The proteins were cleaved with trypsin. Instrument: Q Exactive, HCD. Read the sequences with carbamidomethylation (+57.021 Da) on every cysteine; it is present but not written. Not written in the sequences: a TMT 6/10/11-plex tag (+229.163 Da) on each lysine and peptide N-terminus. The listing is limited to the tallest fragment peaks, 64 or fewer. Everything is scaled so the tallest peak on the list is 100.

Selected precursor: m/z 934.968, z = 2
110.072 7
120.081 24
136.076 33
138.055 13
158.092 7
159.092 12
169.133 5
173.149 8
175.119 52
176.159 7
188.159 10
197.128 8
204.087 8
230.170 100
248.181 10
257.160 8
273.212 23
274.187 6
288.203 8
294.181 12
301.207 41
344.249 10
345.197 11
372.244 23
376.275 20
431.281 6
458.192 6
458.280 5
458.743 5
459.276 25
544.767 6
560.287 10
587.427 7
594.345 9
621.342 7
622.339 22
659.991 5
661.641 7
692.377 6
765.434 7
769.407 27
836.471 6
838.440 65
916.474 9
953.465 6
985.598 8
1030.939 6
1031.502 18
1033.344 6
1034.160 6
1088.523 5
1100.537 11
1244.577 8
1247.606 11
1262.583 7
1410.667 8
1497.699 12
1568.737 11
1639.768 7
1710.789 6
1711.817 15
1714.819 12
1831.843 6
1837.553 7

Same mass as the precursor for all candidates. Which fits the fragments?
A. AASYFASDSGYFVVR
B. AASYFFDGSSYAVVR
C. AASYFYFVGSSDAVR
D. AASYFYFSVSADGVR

B

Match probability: 0.99
Fragment assignments: 175.119: y1; 274.187: y2; 838.440: y8; 953.465: y9; 1100.537: y10; 1247.606: y11; 1410.667: y12; 1497.699: y13; 1568.737: y14; 301.207: b1; 372.244: b2; 459.276: b3; 622.339: b4; 769.407: b5; 916.474: b6; 1031.502: b7; 1088.523: b8; 1262.583: b10; 158.092: y1-NH3; 257.160: y2-NH3; 1244.577: b10-H2O; 273.212: a1; 344.249: a2; 431.281: a3; 594.345: a4; 120.081: F immonium; 136.076: Y immonium; 230.170: cleaved tag